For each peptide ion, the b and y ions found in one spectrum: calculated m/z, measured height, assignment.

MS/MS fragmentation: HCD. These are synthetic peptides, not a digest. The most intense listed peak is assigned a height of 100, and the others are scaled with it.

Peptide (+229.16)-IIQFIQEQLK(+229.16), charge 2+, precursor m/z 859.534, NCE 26
<peaks>
343.254=100 [b1+]
1375.815=89 [y9+]
456.338=79 [b2+]
874.520=73 [y5+]
376.276=72 [y1+]
1262.731=69 [y8+]
584.397=61 [b3+]
844.549=58 [b5+]
731.465=57 [b4+]
987.604=54 [y6+]
1134.672=52 [y7+]
617.418=47 [y3+]
1342.793=38 [b9+]
746.461=36 [y4+]
972.608=30 [b6+]
1101.651=30 [b7+]
489.360=26 [y2+]
1229.709=26 [b8+]
688.411=7 [y9++]
631.869=4 [y8++]
</peaks>

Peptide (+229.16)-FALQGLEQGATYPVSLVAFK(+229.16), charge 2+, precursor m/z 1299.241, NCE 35
<peaks>
376.276=100 [y1+]
1089.687=87 [y8+]
594.381=76 [y3+]
523.344=65 [y2+]
689.418=59 [b4+]
561.360=48 [b3+]
448.276=45 [b2+]
859.524=45 [b6+]
988.567=43 [b7+]
1508.795=41 [b12+]
893.566=39 [y6+]
1116.625=37 [b8+]
1345.731=35 [b11+]
746.440=31 [b5+]
1244.684=31 [b10+]
693.450=29 [y4+]
1481.857=27 [y12+]
1173.646=22 [b9+]
1353.798=22 [y10+]
377.239=21 [b1+]
1252.750=18 [y9+]
806.534=14 [y5+]
1609.915=10 [y13+]
1424.835=8 [y11+]
1738.958=7 [y14+]
</peaks>

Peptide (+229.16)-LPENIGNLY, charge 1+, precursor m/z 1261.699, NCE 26
<peaks>
919.452=100 [y8+]
1080.625=64 [b8+]
796.477=57 [b5+]
343.254=44 [b1+]
967.541=40 [b7+]
683.393=32 [b4+]
569.350=24 [b3+]
853.498=17 [b6+]
693.357=5 [y6+]
440.307=3 [b2+]
579.314=2 [y5+]
</peaks>

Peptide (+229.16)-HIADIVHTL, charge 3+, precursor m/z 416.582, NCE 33
<peaks>
367.229=100 [b1+]
333.692=20 [b4++]
666.377=20 [b4+]
370.208=12 [y3+]
779.461=12 [b5+]
184.118=11 [b1++]
480.313=11 [b2+]
233.150=7 [y2+]
240.660=7 [b2++]
390.234=7 [b5++]
878.530=7 [b6+]
276.179=4 [b3++]
697.388=4 [y6+]
132.102=3 [y1+]
508.298=3 [b7++]
551.350=3 [b3+]
768.425=3 [y7+]
469.277=2 [y4+]
582.361=2 [y5+]
</peaks>

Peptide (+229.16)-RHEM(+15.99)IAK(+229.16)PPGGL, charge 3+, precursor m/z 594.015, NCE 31
<peaks>
440.250=100 [y5+]
670.897=60 [b7++]
326.690=14 [b3++]
797.508=12 [y6+]
868.545=12 [y7+]
343.198=9 [y4+]
400.208=8 [b4++]
456.750=7 [b5++]
492.268=6 [b6++]
697.887=5 [y11++]
386.271=4 [b1+]
981.629=4 [y8+]
262.169=3 [b2++]
652.373=2 [b3+]
719.424=2 [b8++]
799.408=2 [b4+]
983.529=2 [b6+]
1128.665=2 [y9+]
1257.707=2 [y10+]
399.258=1 [y6++]
</peaks>

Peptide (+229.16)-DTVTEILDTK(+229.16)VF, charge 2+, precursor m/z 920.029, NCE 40
<peaks>
775.404=100 [b5+]
345.197=70 [b1+]
446.245=65 [b2+]
723.460=62 [y4+]
888.488=51 [b6+]
1116.599=46 [b8+]
545.313=40 [b3+]
646.361=28 [b4+]
787.956=24 [b10++]
951.571=21 [y6+]
622.413=18 [y3+]
1001.572=18 [b7+]
838.487=16 [y5+]
1064.655=14 [y7+]
1294.746=12 [y9+]
837.490=8 [b11++]
1217.646=5 [b9+]
1193.698=4 [y8+]
</peaks>

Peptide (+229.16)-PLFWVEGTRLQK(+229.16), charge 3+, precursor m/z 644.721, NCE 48
<peaks>
587.375=100 [b3+]
440.307=91 [b2+]
376.276=84 [y1+]
504.334=39 [y2+]
773.455=35 [b4+]
617.418=33 [y3+]
466.298=23 [y6++]
872.523=9 [b5+]
1345.779=9 [y9+]
931.589=8 [y6+]
1060.631=8 [y7+]
327.223=7 [b1+]
1001.566=7 [b6+]
1159.700=7 [y8+]
746.927=6 [y10++]
658.372=5 [b9++]
673.393=4 [y9++]
437.787=3 [y5++]
580.353=3 [y8++]
803.469=3 [y11++]
1492.847=3 [y10+]
387.263=2 [y4++]
530.819=2 [y7++]
</peaks>

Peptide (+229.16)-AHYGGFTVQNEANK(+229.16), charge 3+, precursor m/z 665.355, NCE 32
<peaks>
561.356=100 [y3+]
490.319=80 [y2+]
804.441=68 [y5+]
482.248=52 [b7++]
431.724=44 [b6++]
690.398=44 [y4+]
358.190=42 [b5++]
376.276=42 [y1+]
438.266=38 [b2+]
932.500=34 [y6+]
862.441=28 [b6+]
963.489=26 [b7+]
1062.557=24 [b8+]
595.811=22 [b9++]
715.372=22 [b5+]
601.330=18 [b3+]
531.782=16 [b8++]
329.679=14 [b4++]
717.354=14 [b11++]
652.833=12 [b10++]
658.351=10 [b4+]
301.207=8 [b1+]
1031.568=8 [y7+]
1190.616=8 [b9+]
301.168=4 [b3++]
466.754=2 [y6++]
1132.616=2 [y8+]
</peaks>

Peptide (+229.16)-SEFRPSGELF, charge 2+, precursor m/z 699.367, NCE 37
<peaks>
560.285=100 [b8++]
952.489=55 [y8+]
446.245=44 [b2+]
616.827=30 [b9++]
593.313=25 [b3+]
649.319=25 [y6+]
166.086=21 [y1+]
279.170=17 [y2+]
317.202=14 [b1+]
805.420=14 [y7+]
1081.531=10 [y9+]
1119.563=10 [b8+]
749.414=9 [b4+]
495.764=8 [b7++]
467.253=5 [b6++]
423.737=2 [b5++]
552.266=2 [y5+]
990.521=2 [b7+]
1232.647=2 [b9+]
</peaks>

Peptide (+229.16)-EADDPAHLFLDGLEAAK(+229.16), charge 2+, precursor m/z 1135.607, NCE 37
<peaks>
660.304=100 [b4+]
817.498=45 [y6+]
545.277=38 [b3+]
376.276=30 [y1+]
965.453=22 [b7+]
518.350=20 [y3+]
447.313=18 [y2+]
828.394=15 [b6+]
647.393=14 [y4+]
359.213=12 [b1+]
932.525=12 [y7+]
1192.677=12 [y9+]
1045.609=9 [y8+]
1078.537=9 [b8+]
1305.762=9 [y10+]
430.250=6 [b2+]
757.357=5 [b5+]
1453.716=5 [b11+]
1610.910=5 [y13+]
539.772=4 [b8++]
1225.605=4 [b9+]
805.959=3 [y13++]
613.306=2 [b9++]
760.477=2 [y5+]
</peaks>

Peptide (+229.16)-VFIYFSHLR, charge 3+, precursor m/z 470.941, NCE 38
<peaks>
476.307=100 [b2+]
589.391=68 [b3+]
512.294=53 [y4+]
329.239=40 [b1+]
659.362=40 [y5+]
175.119=25 [y1+]
752.454=18 [b4+]
822.426=17 [y6+]
425.262=16 [y3+]
288.203=12 [y2+]
213.135=11 [y3++]
256.651=6 [y4++]
330.185=3 [y5++]
411.716=2 [y6++]
899.523=1 [b5+]
</peaks>

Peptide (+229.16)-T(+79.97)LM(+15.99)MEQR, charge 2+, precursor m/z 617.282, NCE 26
<peaks>
303.178=100 [y2+]
411.184=36 [b1+]
931.387=29 [b5+]
175.119=26 [y1+]
823.380=22 [y6+]
563.261=20 [y4+]
671.304=13 [b3+]
432.220=11 [y3+]
710.296=8 [y5+]
524.268=7 [b2+]
802.344=6 [b4+]
1059.445=5 [b6+]
412.194=3 [y6++]
</peaks>